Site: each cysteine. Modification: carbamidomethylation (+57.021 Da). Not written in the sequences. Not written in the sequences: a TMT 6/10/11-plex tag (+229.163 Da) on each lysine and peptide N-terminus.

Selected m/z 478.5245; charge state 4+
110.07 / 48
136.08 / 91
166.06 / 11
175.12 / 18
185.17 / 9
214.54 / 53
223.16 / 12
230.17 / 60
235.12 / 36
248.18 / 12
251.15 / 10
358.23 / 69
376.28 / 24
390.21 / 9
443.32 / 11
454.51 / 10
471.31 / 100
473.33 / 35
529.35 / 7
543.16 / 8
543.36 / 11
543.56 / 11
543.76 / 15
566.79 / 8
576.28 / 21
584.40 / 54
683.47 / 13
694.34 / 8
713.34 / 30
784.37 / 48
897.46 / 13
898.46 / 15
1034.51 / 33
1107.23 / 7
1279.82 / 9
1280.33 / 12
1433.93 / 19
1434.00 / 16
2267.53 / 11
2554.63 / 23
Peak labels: 175.12 [y1], 390.21 [y4], 576.28 [y6], 713.34 [y7], 784.37 [y8], 897.46 [y9], 1034.51 [y10], 358.23 [b1], 471.31 [b2], 584.40 [b3], 683.47 [b4], 443.32 [a2], 223.16 [int(HL-CO)], 235.12 [int(PH)], 251.15 [int(HL)], 110.07 [Imm-H], 230.17 [cleaved tag], 898.46 [y9 M+1]
Peptide call: QLIVPPHLAHGESGAR
Match confidence: 99%
Formula: C82[13C]4H140N25[15N]O23; Theoretical neutral mass: 1910.0689 Da; Intensity explained: 59%; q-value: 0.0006; Species: Homo sapiens; Stretches of unproven order: G11-E12, S13-A15

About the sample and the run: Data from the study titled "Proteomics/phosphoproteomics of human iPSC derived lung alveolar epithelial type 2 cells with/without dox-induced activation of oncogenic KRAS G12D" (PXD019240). Sample origin: Homo sapiens. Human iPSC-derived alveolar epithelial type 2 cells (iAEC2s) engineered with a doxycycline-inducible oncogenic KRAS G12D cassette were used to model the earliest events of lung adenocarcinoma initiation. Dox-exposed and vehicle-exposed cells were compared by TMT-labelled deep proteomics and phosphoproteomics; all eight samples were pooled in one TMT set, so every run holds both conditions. Conditions of this sample: strain: iPSC line with NKX2-1 GFP and SFTPC tdTomato reporters; material: iPSC-derived alveolar epithelial type 2 cells; genotype: doxycycline-inducible KRAS G12D in AAVS1; extract: whole proteome; tmt mix: doxycycline vs vehicle. The protease here was trypsin. Data were collected on Q Exactive HF-X. Fragment peaks have been charge-reduced to 1+ wherever their charge could be determined.